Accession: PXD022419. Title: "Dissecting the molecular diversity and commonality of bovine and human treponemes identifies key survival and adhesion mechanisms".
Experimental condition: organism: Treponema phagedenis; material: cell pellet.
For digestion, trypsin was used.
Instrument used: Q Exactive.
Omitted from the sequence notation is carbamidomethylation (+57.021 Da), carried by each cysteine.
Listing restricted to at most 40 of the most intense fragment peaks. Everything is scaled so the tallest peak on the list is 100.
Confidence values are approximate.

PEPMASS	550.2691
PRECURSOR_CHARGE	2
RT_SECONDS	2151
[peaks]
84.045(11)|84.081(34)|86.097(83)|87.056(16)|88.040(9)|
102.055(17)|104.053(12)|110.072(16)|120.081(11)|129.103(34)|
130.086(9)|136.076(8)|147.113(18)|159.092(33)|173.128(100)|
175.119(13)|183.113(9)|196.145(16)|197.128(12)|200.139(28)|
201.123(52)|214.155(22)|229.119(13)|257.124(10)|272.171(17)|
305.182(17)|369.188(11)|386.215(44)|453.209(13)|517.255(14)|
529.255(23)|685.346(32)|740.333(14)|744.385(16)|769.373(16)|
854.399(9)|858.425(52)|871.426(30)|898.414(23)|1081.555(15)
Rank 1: VEWGVGMGHK
Match confidence: 90%
Mods: none
Theoretical neutral mass: 1098.5280 Da
Backbone bonds with an ion: 4 of 9
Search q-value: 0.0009
Neutral mass: 1098.524 Da
Assignments: 84.05 = imm E-H2O, 84.08 = imm K-NH3, 102.06 = imm E, 104.05 = imm M, 110.07 = imm H, 129.10 = y(1)-H2O+, 130.09 = y(1)-NH3+, 147.11 = y(1)+, 159.09 = imm W, 201.12 = a(2)+, 229.12 = b(2)+, 529.26 = y(5)+, 685.35 = y(7)+, 854.40 = y(8)-NH3+, 871.43 = y(8)+
Another precursor seems to contribute: QINGGLMPGGR [z=2] - 175.12 = y(1)+, 386.22 = y(4)+, 517.26 = y(5)+, 744.39 = y(8)+, 858.43 = y(9)+